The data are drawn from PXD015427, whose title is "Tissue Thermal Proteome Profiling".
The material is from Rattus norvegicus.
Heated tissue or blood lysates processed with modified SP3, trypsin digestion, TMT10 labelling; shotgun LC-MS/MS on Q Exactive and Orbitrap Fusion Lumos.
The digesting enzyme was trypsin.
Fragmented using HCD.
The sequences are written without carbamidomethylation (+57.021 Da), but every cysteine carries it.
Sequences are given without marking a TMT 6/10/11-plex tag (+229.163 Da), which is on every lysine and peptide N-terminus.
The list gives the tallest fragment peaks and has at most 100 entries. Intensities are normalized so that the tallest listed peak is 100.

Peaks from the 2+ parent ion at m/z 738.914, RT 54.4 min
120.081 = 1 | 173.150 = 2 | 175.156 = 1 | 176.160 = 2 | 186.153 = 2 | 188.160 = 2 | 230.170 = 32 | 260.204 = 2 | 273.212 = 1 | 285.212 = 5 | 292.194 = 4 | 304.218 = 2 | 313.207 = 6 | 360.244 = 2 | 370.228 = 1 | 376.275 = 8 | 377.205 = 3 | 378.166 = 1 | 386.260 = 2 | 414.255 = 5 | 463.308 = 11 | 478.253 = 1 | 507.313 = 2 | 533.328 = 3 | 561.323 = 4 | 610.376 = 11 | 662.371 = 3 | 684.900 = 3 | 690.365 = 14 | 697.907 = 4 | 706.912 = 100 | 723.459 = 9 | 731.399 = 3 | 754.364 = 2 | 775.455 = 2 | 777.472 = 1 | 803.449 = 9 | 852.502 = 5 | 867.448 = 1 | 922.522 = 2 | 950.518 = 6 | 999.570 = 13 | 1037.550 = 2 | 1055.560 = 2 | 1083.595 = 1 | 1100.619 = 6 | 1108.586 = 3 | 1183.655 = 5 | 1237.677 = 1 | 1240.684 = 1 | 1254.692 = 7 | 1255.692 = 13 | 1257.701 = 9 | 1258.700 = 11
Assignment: M[Oxidation]TFELFSK [almost certain]
Modifications: oxidation on M1
Elemental formula: C63[13C]8H111N11[15N]2O18S
Intensity explained: 69%
Bonds covered: 7 of 7
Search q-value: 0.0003
From protein: Glutathione S-transferase omega-1 (Gsto1, Q9Z339)
Residues: 115-122
Protein's organism: Rattus norvegicus
Order taken from the database: none
Peak assignments: 120.08: imm F, 230.17: cleaved tag, 376.28: y1, 377.21: b1, 378.17: internal TFE, 414.26: b2-CH4SO, 463.31: y2, 478.25: b2, 561.32: b3-CH4SO, 610.38: y3, 690.37: b4-CH4SO, 706.91: p-CH4SO++, 723.46: y4, 754.36: b4, 803.45: b5-CH4SO, 852.50: y5, 867.45: b5, 950.52: b6-CH4SO, 999.57: y6, 1037.55: b7-CH4SO, 1083.60: y7-NH3, 1100.62: y7